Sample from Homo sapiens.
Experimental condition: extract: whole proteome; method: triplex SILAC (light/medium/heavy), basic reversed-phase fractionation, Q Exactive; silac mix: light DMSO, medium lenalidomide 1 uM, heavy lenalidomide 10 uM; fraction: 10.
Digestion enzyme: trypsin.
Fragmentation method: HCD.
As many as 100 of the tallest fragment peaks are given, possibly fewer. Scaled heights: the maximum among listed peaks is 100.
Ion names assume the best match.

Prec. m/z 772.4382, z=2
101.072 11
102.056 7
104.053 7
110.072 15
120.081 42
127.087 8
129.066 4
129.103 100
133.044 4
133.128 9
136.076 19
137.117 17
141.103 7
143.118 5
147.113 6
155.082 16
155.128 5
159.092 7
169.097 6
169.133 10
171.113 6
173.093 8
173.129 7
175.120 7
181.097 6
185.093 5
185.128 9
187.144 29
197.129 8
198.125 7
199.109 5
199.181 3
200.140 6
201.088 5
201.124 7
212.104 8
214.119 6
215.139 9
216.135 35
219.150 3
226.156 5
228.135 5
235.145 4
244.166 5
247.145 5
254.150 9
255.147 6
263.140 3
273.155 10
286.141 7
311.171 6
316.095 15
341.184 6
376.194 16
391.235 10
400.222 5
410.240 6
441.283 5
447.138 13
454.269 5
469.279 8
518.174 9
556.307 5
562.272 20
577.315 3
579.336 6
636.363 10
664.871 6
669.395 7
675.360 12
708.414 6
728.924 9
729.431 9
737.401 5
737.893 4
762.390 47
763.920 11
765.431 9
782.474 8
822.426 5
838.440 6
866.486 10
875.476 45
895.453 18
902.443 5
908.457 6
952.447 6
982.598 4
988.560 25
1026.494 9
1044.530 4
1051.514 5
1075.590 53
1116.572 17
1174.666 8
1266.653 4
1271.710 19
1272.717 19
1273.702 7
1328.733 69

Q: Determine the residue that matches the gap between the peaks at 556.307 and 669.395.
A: gap=113.088; residue=leucine or isoleucine (L/I); residue mass=113.084

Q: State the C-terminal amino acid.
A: Arginine, i.e. R.

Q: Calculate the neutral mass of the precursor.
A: Neutral mass: 1542.862 Da; formula: (m/z − 1.00728) × 2.

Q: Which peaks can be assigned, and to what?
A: 159.092 -> W immonium; 175.120 -> y1; 198.125 -> b2-H2O; 199.109 -> b2-NH3; 216.135 -> b2; 254.150 -> GPV internal; 255.147 -> b3-H2O; 273.155 -> b3; 341.184 -> GPVS internal; 376.194 -> y3; 441.283 -> a5; 469.279 -> b5; 556.307 -> b6; 562.272 -> y4; 636.363 -> y11^2; 664.871 -> y12^2; 669.395 -> b7; 675.360 -> y5; 728.924 -> y13^2; 729.431 -> y13^2 iso1; 762.390 -> y6; 763.920 -> precursor-NH3^2; 782.474 -> b8; 875.476 -> y7; 982.598 -> b10; 988.560 -> y8; 1075.590 -> y9; 1174.666 -> y10; 1271.710 -> y11; 1272.717 -> y11 iso1; 1328.733 -> y12

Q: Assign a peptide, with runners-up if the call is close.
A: SKGPVSLLSLWSNR - 99%